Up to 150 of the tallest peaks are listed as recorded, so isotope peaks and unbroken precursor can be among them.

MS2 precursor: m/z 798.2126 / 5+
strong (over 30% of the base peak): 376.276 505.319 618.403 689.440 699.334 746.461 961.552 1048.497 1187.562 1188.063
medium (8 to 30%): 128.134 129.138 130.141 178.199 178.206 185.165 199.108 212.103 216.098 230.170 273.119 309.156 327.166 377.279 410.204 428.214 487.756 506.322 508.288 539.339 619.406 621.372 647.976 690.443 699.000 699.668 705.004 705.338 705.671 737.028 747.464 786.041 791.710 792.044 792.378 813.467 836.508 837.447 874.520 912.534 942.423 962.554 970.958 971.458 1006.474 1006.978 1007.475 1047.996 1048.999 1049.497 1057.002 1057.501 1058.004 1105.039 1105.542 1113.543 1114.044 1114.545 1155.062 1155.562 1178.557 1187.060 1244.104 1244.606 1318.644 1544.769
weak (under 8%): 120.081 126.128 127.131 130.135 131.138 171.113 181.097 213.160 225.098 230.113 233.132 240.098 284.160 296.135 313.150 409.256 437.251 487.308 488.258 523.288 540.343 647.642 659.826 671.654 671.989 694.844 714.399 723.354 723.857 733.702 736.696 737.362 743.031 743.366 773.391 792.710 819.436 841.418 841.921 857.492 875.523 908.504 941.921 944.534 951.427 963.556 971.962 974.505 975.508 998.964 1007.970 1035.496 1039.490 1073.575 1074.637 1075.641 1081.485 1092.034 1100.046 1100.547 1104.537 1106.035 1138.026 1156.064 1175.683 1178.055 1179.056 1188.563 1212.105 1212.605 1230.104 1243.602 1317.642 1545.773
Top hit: VISHAISEHVEDAGVHSGDATLM[+15.9949]LPTQTISQGAIEK[+229.1629]
P(correct): 99%
Close rivals: n/a
Chemical formula: C168[13C]4H281N46[15N]O59S
Theoretical neutral mass: 3986.0258 Da
Precursor mass error: +0.2 ppm
Explained intensity: 78%
Bond coverage: 27 of 35
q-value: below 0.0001
Protein: Carbamoyl-phosphate synthase [ammonia], mitochondrial (Cps1, Q8C196)
Residues: 1187-1222
Annotated peaks: 376.276 -> y1 | 505.319 -> y2 | 618.403 -> y3 | 689.440 -> y4 | 746.461 -> y5 | 874.520 -> y6 | 961.552 -> y7 | 1074.637 -> y8 | 1175.683 -> y9 | 213.160 -> b2 | 437.251 -> b4 | 508.288 -> b5 | 621.372 -> b6 | 837.447 -> b8 | 974.505 -> b9 | 487.756 -> b9++ | 1073.575 -> b10 | 1317.642 -> b12 | 694.844 -> b13++ | 723.354 -> b14++ | 1544.769 -> b15 | 841.418 -> b16++ | 970.958 -> b19++ | 647.642 -> b19+++ | 1006.474 -> b20++ | 1057.002 -> b21++ | 705.004 -> b21+++ | 1113.543 -> b22++ | 1187.060 -> b23++ | 791.710 -> b23+++ | 1243.602 -> b24++ | 487.308 -> y2-H2O | 857.492 -> y6-NH3 | 944.534 -> y7-NH3 | 819.436 -> b8-H2O | 1047.996 -> b21-H2O++ | 1104.537 -> b22-H2O++ | 1178.055 -> b23-H2O++ | 185.165 -> a2 | 409.256 -> a4 | 171.113 -> internal PT-CO | 181.097 -> internal PT-H2O | 199.108 -> internal PT | 212.103 -> internal TQ-H2O | 216.098 -> internal SQ | 225.098 -> internal SH | 230.113 -> internal TQ | 273.119 -> internal SQG | 296.135 -> internal SHA | 309.156 -> internal PTQ-H2O | 327.166 -> internal PTQ | 428.214 -> internal PTQT | 230.170 -> intact tag | 126.128 -> reporter ion | 127.131 -> reporter ion | 128.134 -> reporter ion | 129.138 -> reporter ion | 130.135 -> reporter ion | 130.141 -> reporter ion | 131.138 -> reporter ion | 377.279 -> y1 iso1 | 488.258 -> b9++ iso1 | 506.322 -> y2 iso1 | 619.406 -> y3 iso1 | 647.976 -> b19+++ iso1 | 690.443 -> y4 iso1 | 705.338 -> b21+++ iso1 | 705.671 -> b21+++ iso2 | 723.857 -> b14++ iso1 | 747.464 -> y5 iso1 | 792.044 -> b23+++ iso1 | 792.378 -> b23+++ iso2 | 792.710 -> b23+++ iso3 | 841.921 -> b16++ iso1 | 875.523 -> y6 iso1 | 962.554 -> y7 iso1 | 963.556 -> y7 iso2 | 971.458 -> b19++ iso1 | 971.962 -> b19++ iso2 | 975.508 -> b9 iso1 | 1006.978 -> b20++ iso1 | 1007.475 -> b20++ iso2 | 1007.970 -> b20++ iso3 | 1048.497 -> b21-H2O++ iso1 | 1048.999 -> b21-H2O++ iso2 | 1049.497 -> b21-H2O++ iso3 | 1057.501 -> b21++ iso1 | 1058.004 -> b21++ iso2 | 1075.641 -> y8 iso1 | 1105.039 -> b22-H2O++ iso1 | 1105.542 -> b22-H2O++ iso2 | 1106.035 -> b22-H2O++ iso3 | 1114.044 -> b22++ iso1 | 1114.545 -> b22++ iso2 | 1178.557 -> b23-H2O++ iso1 | 1179.056 -> b23-H2O++ iso2 | 1187.562 -> b23++ iso1 | 1188.063 -> b23++ iso2 | 1188.563 -> b23++ iso3 | 1244.104 -> b24++ iso1 | 1244.606 -> b24++ iso2 | 1318.644 -> b12 iso1 | 1545.773 -> b15 iso1

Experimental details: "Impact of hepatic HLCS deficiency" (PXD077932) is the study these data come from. This sample is of Mus musculus origin. Experimental condition: run type: fraction series; material: liver; genotype: Hlcs floxed; time: 24 h fasted; tmt mix: eGFP-injected control and iCre-injected Hlcs liver knockout; fraction: 16. The protein sample was treated with trypsin for digestion. Precursors were fragmented using HCD; instrument: Orbitrap Fusion Lumos.